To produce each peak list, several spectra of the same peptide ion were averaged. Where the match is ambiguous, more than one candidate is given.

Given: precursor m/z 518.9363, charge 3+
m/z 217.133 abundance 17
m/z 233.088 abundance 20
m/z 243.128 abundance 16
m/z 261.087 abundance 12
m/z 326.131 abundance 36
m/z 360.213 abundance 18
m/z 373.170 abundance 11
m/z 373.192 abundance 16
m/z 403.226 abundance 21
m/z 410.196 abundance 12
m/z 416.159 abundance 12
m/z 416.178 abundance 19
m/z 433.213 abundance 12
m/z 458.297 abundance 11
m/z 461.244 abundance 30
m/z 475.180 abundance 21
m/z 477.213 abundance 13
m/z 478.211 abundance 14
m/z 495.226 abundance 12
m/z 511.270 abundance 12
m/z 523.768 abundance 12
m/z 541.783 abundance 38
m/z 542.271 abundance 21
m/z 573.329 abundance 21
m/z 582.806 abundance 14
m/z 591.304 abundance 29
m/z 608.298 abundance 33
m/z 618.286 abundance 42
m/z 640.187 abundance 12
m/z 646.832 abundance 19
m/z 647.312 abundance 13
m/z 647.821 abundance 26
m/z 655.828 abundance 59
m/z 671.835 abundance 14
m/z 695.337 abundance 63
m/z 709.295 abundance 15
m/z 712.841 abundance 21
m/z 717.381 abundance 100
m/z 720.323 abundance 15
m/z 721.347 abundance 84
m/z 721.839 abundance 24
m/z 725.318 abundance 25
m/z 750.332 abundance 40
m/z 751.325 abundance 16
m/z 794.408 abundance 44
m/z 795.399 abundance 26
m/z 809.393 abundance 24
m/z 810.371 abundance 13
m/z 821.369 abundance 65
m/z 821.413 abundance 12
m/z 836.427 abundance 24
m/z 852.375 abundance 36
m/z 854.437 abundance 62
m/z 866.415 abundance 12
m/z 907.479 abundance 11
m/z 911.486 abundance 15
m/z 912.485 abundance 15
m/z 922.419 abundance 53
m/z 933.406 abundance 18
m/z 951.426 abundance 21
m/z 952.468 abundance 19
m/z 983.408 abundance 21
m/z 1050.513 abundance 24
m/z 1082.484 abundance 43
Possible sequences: {"LMEVDIHSGNVVNK": "99%"}
Molecular formula: C66H111N19O22S
Theoretical neutral mass: 1553.7872 Da
Explained intensity: 36%
Cleavages seen: 9 of 13
Fragment ions: 360.213 y3; 573.329 y5; 717.381 y7; 854.437 y8; 541.783 y10(2+); 591.304 y11(2+); 655.828 y12(2+); 721.347 y13(2+); 647.821 b12(2+); 836.427 y8-H2O; 582.806 y11-NH3(2+); 646.832 y12-H2O(2+); 647.312 y12-NH3(2+); 712.841 y13-NH3(2+); 217.133 a2; 475.180 internal MEVD; 721.839 y13(2+) iso1

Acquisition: Species of origin: Zea mays. MS/MS fragmentation: CID.